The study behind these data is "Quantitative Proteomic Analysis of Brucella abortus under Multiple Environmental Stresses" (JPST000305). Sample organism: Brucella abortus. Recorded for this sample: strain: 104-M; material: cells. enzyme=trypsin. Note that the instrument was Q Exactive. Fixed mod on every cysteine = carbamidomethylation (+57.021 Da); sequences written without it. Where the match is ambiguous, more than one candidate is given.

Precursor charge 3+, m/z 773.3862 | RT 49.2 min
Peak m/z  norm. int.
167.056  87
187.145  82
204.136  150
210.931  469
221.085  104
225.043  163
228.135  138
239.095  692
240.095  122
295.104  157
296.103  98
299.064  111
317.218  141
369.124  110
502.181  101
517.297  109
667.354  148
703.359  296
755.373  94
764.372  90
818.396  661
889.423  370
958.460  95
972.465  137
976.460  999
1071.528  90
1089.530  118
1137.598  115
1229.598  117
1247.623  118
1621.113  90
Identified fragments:
204.136 y2
228.135 b2
317.218 y3
517.297 y5
703.359 y7
764.372 y16-H2O²⁺
818.396 y8
889.423 y9
958.460 y10-H2O
972.465 b9
976.460 y10
1071.528 b10
1089.530 y11
1229.598 b12
1247.623 y13
Candidates, best first: {"INTSEEVAQVGTISAN[Deamidated]GEAEIGK": "99%"}
Modified residues: deamidation on N16
Monoisotopic mass: 2317.1285 Da
Error: +3.6 ppm
Share of listed intensity explained: 57%
Bonds covered: 11 of 22
From protein: Chaperonin GroEL (groEL, P0CB35)
Residues: 138-160
Precursor neutral mass: 2317.137 Da